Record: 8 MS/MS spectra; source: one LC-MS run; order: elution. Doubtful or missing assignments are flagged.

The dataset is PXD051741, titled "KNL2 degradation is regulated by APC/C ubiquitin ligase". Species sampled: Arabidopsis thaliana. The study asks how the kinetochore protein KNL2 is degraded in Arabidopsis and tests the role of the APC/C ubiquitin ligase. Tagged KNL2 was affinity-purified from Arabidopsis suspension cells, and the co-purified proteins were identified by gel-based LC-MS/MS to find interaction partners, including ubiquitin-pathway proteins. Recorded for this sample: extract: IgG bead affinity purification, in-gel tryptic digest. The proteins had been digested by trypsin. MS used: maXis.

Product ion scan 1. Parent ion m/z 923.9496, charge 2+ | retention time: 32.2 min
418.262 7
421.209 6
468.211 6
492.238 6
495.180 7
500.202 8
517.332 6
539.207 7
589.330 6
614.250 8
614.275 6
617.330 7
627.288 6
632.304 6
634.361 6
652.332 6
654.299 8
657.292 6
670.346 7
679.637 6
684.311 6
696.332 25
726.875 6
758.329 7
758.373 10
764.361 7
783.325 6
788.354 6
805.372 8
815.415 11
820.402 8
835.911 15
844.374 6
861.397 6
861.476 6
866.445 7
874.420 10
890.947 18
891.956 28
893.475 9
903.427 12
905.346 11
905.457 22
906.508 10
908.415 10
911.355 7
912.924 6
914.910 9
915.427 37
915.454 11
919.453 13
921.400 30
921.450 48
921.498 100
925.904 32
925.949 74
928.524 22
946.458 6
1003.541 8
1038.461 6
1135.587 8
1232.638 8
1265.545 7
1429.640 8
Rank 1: SMLHEVM(ox)EQQTVSIAK [85%]
Precursor mass error: -6.4 ppm
Intensity explained: 9%
Cleavages seen: 4 of 15
Observed mass: 1845.885 Da
Fragment annotation: precursor-CH4SO++ = 891.96, y13++ = 758.37, y9 = 1003.54, b12 = 1429.64, y4 = 418.26, b7 = 844.37, y5 = 517.33

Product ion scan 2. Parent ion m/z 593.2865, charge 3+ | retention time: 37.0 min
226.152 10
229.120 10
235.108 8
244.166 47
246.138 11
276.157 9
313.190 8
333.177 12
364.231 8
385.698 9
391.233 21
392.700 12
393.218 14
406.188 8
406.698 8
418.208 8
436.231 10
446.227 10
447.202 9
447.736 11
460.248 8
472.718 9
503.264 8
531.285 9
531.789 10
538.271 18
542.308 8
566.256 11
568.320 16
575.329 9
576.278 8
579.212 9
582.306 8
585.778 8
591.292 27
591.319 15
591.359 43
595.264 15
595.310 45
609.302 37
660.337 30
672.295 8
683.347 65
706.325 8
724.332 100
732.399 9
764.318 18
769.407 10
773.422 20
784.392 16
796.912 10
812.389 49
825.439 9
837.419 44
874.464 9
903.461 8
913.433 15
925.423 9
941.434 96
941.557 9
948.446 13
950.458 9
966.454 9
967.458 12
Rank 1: NRPLSDEELDAM(ox)FPK [99%]
Precursor mass error: +1.4 ppm
Intensity explained: 54%
Cleavages seen: 9 of 14
Observed mass: 1776.838 Da
Fragment annotation: y6 = 724.33, b8 = 941.43, b6 = 683.35, b7 = 812.39, y2 = 244.17, y7 = 837.42, y5 = 609.30, y6-CH4SO = 660.34, y3 = 391.23, y7-CH4SO = 773.42, y4 = 538.27, b5 = 568.32, a7 = 784.39, a8 = 913.43, y8-H2O = 948.45, int LD = 229.12, y8 = 966.45, b7++ = 406.70, y6-H2O = 706.33

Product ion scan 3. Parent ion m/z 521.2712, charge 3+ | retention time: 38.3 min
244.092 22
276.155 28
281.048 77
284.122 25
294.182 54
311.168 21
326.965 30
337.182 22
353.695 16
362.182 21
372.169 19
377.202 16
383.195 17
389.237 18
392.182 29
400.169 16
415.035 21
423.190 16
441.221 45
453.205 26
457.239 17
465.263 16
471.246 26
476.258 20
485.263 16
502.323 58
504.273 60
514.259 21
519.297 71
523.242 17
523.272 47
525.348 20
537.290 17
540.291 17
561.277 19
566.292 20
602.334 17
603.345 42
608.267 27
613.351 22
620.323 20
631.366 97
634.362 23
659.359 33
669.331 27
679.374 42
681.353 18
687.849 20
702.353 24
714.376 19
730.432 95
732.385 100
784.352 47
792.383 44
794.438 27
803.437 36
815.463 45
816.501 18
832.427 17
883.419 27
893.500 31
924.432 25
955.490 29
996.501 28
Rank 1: DVTHIIVDEVHER [99%]
Precursor mass error: +1.4 ppm
Intensity explained: 16%
Cleavages seen: 7 of 12
Observed mass: 1560.792 Da
Fragment annotation: y6 = 784.35, y4-NH3 = 523.27, y3 = 441.22, b6 = 679.37, y8 = 996.50, y5 = 669.33, y7 = 883.42, b4 = 453.21, b5 = 566.29, y4 = 540.29

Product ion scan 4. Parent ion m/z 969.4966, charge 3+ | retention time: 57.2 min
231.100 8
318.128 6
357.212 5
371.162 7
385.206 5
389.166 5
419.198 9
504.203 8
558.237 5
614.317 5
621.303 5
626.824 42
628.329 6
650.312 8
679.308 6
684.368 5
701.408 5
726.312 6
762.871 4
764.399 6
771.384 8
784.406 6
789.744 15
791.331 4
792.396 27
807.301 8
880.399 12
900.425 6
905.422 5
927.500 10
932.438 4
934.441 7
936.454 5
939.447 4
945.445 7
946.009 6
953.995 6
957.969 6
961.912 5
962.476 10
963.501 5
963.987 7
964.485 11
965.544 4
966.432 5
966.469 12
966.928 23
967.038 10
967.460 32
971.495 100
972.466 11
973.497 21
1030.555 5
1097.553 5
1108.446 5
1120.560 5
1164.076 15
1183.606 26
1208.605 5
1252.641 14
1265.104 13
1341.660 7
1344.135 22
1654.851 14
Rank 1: GIDVQTVSHVINYDIPNNPELYIHR [90%]
Precursor mass error: -1.5 ppm
Intensity explained: 17%
Cleavages seen: 7 of 24
Observed mass: 2905.468 Da
Fragment annotation: y10++ = 626.82, y10 = 1252.64, b15 = 1654.85, y7 = 927.50, b14++ = 771.38, a4 = 357.21, y18++ = 1097.55, y5 = 701.41, b4 = 385.21, precursor-H2O+++ = 963.50, b6 = 614.32, b14-NH3++ = 762.87

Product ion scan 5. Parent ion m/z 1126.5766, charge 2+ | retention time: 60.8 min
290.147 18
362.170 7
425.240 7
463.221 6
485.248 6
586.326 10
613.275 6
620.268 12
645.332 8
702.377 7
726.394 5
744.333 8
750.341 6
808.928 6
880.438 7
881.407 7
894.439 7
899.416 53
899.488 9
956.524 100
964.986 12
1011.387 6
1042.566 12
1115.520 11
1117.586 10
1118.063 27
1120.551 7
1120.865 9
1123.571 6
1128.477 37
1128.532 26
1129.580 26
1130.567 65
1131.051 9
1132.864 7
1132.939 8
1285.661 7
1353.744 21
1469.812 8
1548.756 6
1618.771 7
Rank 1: GVNWASFHPTLPLIVSGADDR [60%]
Observed mass: 2251.139 Da
Fragment annotation: b8 = 899.42, precursor-NH3++ = 1118.06, y13 = 1353.74, y2 = 290.15, y6 = 620.27, y10 = 1042.57, precursor-H2O++ = 1117.59, b12-H2O++ = 645.33, b8-H2O = 881.41

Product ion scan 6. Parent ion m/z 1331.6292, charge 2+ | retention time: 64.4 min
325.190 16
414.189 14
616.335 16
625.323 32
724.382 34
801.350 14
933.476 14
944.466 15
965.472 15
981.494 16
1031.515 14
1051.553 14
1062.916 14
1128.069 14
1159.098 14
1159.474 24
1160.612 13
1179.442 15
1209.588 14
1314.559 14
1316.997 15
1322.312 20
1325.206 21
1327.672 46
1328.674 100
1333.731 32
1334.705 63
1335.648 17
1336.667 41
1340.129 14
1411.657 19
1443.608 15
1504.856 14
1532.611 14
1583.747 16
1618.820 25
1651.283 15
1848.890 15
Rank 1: APELVDVPWEGAATM(ox)PALFEQSC(cam)K [60%]
Observed mass: 2661.244 Da
Fragment annotation: b7 = 724.38, b6 = 625.32, b13 = 1335.65, b15 = 1583.75

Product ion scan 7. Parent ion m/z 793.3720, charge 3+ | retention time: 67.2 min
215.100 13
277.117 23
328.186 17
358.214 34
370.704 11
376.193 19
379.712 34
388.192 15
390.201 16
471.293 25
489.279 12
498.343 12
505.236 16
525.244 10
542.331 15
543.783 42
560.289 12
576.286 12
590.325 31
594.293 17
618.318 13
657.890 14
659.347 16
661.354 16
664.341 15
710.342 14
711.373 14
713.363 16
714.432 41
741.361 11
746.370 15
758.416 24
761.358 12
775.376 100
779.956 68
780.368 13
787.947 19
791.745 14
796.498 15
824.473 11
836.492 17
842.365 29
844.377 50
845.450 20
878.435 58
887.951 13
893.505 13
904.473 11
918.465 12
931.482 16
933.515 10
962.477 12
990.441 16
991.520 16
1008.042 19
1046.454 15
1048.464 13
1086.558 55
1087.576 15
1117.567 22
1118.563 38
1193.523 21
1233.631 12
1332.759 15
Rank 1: DVIDGDLC(cam)EQFPTLPM(ox)DLQR [90%]
Precursor mass error: +0.5 ppm
Intensity explained: 20%
Cleavages seen: 5 of 19
Observed mass: 2377.094 Da
Fragment annotation: y6 = 775.38, y9 = 1086.56, y9++ = 543.78, b3 = 328.19, y6++ = 388.19, y6-CH4SO = 711.37, b2 = 215.10, y10 = 1233.63
Likely also present: EFIFGFPPC(cam)WER/2 at m/z 792.87, with b2 = 277.12, b3 = 390.20, b5 = 594.29, b6 = 741.36, y6 = 844.38, y8 = 1048.46

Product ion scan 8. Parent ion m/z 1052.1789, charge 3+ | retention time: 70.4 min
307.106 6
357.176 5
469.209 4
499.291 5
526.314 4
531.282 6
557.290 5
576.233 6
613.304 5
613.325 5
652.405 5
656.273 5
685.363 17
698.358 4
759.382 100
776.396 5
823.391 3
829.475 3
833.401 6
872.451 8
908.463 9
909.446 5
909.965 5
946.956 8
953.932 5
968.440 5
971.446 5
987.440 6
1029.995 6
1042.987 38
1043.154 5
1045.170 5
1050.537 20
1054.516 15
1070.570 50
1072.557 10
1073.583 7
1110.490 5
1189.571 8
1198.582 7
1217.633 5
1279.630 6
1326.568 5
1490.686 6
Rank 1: SAYFPVKDVIDGDLC(cam)EQFPTLPMDLQR [90%]
Precursor mass error: -0.1 ppm
Intensity explained: 57%
Cleavages seen: 8 of 26
Observed mass: 3153.515 Da
Fragment annotation: y6 = 759.38, y9 = 1070.57, b18++ = 1042.99, b8 = 908.46, y7 = 872.45, b21-H2O++ = 1189.57, b21++ = 1198.58, b26++ = 1490.69, y4 = 531.28, y10 = 1217.63, int PVKDVI = 652.41, int DLQ = 357.18, b7-NH3 = 776.40, b4 = 469.21